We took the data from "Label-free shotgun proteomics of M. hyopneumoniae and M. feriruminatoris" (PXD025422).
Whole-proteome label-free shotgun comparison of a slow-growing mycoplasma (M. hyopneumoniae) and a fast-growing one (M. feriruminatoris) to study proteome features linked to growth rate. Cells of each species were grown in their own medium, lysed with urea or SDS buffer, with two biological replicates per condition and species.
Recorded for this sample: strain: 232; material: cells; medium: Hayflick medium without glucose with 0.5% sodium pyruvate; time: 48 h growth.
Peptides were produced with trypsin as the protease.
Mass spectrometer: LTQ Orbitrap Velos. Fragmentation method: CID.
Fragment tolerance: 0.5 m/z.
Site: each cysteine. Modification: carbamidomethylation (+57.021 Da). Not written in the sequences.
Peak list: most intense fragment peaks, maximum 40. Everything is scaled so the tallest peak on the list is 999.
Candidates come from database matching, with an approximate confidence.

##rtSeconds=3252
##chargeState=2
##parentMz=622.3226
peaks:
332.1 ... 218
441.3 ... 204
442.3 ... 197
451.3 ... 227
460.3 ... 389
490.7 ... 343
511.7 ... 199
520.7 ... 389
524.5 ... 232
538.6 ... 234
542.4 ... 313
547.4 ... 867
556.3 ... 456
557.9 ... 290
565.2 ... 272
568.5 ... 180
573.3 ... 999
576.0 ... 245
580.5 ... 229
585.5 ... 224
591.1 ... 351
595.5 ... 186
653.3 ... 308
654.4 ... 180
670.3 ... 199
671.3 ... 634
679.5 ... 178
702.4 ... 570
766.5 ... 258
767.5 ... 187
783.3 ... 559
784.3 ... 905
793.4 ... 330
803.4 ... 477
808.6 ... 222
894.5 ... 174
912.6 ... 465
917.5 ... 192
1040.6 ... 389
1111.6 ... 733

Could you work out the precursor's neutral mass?
The value is 1242.631 Da, the product of (m/z − 1.00728) and 2.

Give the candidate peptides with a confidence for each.
INVNTELQQAN
Estimated probability: 0.90
Competing matches: nothing close

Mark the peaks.
573.3 -> y5; 784.3 -> b7; 1111.6 -> b10; 671.3 -> b6; 702.4 -> y6; 803.4 -> y7; 912.6 -> b8; 1040.6 -> b9; 460.3 -> y4; 542.4 -> b5; 653.3 -> b6-H2O; 766.5 -> b7-H2O; 332.1 -> y3; 441.3 -> b4; 917.5 -> y8; 894.5 -> b8-H2O

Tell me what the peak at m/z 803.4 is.
m/z: 803.4 | Ion: y7 | Description: the last 7 residues (TELQQAN), charge 1+

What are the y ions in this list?
y3, y4, y5, y6, y7 and y8.